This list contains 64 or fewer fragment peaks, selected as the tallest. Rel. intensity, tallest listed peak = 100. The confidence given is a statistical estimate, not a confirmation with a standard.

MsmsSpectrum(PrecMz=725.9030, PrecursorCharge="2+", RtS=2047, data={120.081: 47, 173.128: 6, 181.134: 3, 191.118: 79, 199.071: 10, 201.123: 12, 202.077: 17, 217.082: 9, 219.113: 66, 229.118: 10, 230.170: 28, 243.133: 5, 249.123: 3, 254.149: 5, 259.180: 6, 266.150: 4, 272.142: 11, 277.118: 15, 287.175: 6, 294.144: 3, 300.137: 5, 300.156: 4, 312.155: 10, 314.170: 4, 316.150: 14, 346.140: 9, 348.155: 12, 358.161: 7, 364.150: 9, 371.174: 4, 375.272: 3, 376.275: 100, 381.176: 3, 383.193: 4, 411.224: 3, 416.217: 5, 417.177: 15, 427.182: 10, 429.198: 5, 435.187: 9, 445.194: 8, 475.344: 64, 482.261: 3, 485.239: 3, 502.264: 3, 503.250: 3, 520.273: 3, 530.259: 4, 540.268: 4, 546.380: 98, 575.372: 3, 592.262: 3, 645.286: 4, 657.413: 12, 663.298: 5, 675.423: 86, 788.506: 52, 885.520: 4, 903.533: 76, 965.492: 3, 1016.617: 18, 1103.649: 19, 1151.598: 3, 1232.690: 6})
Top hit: AFESLDLEAVK(tmt)
Certainty: 0.99
Runners-up: none found
PTMs: a TMT 6/10/11-plex tag on K11; Theoretical neutral mass: 1449.7918 Da; Mass error: -0.2 ppm; Matched intensity: 87%; Backbone bonds with an ion: 9 of 10; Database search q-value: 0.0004; Observed mass: 1449.791 Da; Order taken from the database: A1-F2
Fragment annotation: {"376.275": "y1", "546.380": "y3", "675.423": "y4", "191.118": "a2", "903.533": "y6", "219.113": "b2", "475.344": "y2", "788.506": "y5", "120.081": "F immonium", "230.170": "cleaved tag", "1103.649": "y8", "1016.617": "y7", "417.177": "b4-18", "277.118": "int(FE)", "316.150": "int(SLD)", "348.155": "b3", "657.413": "y4-18", "201.123": "int(SL)", "199.071": "int(ES-18)", "229.118": "int(LD)", "217.082": "int(ES)", "435.187": "b4", "346.140": "int(FES-18)", "364.150": "int(FES)", "445.194": "int(ESLD)", "358.161": "int(DLE)", "173.128": "int(SL-28)", "1232.690": "y9", "663.298": "b6", "429.198": "int(DLEA)", "243.133": "int(LE)", "885.520": "y6-18", "314.170": "int(LEA)", "645.286": "b6-18", "530.259": "b5-18", "300.156": "int(EAV)", "249.123": "int(FE-28)"}

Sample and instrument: Biological source: Chryseobacterium sp. P567. Conditions of this sample: strain: WX1; material: cells; time: 24 h; medium: doxycycline degradation medium. Digestion: trypsin. Tandem mass spectra were obtained on Orbitrap Exploris 480 by means of HCD fragmentation.